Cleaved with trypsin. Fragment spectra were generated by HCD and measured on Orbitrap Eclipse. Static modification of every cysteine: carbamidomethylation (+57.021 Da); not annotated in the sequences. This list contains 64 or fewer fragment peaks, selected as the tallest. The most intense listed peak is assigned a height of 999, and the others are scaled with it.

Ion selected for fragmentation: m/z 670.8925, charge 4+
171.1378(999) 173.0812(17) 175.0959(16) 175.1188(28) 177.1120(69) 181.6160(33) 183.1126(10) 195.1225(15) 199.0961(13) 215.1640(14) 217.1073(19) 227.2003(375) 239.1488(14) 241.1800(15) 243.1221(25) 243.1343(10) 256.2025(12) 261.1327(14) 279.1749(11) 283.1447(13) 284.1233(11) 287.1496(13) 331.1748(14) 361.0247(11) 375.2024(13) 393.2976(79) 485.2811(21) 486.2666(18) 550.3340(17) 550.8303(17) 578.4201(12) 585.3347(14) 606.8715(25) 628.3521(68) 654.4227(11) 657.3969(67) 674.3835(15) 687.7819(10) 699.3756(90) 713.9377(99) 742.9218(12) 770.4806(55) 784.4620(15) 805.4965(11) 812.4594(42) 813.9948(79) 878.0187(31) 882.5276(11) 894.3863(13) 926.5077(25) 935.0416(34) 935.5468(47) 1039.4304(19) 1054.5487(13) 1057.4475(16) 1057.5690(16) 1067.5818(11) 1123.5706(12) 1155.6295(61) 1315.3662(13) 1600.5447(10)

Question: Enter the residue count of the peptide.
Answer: It contains 24 residues.

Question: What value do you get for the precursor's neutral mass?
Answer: First m/z − 1.00728, then × 4: 2679.541 Da.

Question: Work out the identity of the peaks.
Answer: 175.1188 is y1; 674.3835 is y6; 550.3340 is y10(2+); 606.8715 is y11(2+); 657.3969 is y12(2+); 713.9377 is y13(2+); 770.4806 is y14(2+); 813.9948 is y15(2+); 878.0187 is y16(2+); 935.0416 is y17(2+); 486.2666 is b4; 585.3347 is b5; 699.3756 is b6; 812.4594 is b7; 926.5077 is b8; 1054.5487 is b9; 239.1488 is b2-NH3; 1123.5706 is b10-H2O; 784.4620 is a7; 550.8303 is y10(2+) iso1; 935.5468 is y17(2+) iso1

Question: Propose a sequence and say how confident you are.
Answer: VRETVNINQSLLTLGRVITALVDR - high

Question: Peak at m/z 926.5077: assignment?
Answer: For m/z 926.5077, the assignment is b8: the first 8 residues (VRETVNIN), charge 1+.

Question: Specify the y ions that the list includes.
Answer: y1, y6, y10, y11, y12, y13, y14, y15, y16 and y17.

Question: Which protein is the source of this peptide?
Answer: Kinesin-like protein Klp61F (Klp61F, P46863), residues 279 to 302.